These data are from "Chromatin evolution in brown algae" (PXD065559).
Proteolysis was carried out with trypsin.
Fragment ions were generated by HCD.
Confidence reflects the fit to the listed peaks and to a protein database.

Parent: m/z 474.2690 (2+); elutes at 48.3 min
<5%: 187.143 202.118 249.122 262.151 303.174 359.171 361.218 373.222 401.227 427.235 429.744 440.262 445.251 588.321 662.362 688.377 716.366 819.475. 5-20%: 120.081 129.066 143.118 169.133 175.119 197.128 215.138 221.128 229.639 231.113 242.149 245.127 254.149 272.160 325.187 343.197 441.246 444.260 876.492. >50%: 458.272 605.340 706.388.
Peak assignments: y6 706.388, b5 605.340, b2 242.149, b3-H2O 325.187, b3 343.197, b5-NH3 588.321, y7 819.475, y6-H2O 688.377
Proposed peptide: QITVYLPN
Assignment confidence: 45%
Neutral mass: 946.523 Da